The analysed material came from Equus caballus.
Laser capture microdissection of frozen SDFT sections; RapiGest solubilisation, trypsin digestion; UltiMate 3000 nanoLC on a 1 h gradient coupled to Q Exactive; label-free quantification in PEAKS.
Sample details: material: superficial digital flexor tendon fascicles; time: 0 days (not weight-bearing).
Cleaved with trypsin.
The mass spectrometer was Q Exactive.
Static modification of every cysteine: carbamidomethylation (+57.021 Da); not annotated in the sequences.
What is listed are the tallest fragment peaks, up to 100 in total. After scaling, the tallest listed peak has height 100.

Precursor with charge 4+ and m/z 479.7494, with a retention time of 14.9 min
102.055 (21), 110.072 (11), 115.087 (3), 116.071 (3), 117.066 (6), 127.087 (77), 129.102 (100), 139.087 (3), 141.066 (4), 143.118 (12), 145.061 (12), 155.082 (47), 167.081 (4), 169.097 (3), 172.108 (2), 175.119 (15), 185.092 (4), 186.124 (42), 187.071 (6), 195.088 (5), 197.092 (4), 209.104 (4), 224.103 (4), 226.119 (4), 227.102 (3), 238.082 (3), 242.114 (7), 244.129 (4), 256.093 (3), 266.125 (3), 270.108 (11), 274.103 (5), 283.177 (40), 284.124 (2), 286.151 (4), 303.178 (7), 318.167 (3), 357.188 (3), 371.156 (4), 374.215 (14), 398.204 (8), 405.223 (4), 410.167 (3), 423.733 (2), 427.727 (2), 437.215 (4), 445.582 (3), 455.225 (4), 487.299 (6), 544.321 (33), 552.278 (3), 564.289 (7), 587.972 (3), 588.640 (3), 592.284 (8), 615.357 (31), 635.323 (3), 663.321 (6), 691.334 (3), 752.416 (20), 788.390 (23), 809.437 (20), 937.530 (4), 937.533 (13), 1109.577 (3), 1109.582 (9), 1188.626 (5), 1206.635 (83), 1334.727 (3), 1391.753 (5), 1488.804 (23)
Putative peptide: GPSGEPGKPGDKGHAGLAGAR 0.99
Mods: none | Molecular formula: C80H130N28O27 | Monoisotopic mass: 1914.9660 Da | Precursor mass error: +1.3 ppm | Share of listed intensity explained: 76% | Bonds covered: 16 of 20 | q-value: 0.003 | Source protein: Collagen type I alpha 2 chain (COL1A2, F6RTI8) | Residues whose order the peaks leave open: G1-P2, G4-E5, G10-D11, G19-A20
Identified fragments: 175.119 y1, 303.178 y3, 374.215 y4, 487.299 y5, 544.321 y6, 615.357 y7, 752.416 y8, 809.437 y9, 405.223 y9^2, 937.533 y10, 1109.582 y12, 1206.635 y13, 1334.727 y14, 445.582 y14^3, 1391.753 y15, 1488.804 y16, 587.972 y19^3, 155.082 b2, 242.114 b3, 286.151 y3-NH3, 357.188 y4-NH3, 1188.626 y13-H2O, 224.103 b3-H2O, 410.167 b5-H2O, 127.087 a2, 117.066 int SG-CO, 145.061 int SG, 167.081 int PS-H2O, 185.092 int PS, 186.124 int GK, 187.071 int GE, 195.088 int GH, 209.104 int HA, 227.102 int EP, 244.129 int DK, 256.093 int SGE-H2O, 266.125 int GHA, 270.108 int PGD, 274.103 int SGE, 283.177 int PGK, 284.124 int GEP, 371.156 int PSGE, 398.204 int KPGD, 455.225 int PGDKG, 552.278 int PGKPGD, 592.284 int PGDKGH, 102.055 immonium E, 110.072 immonium H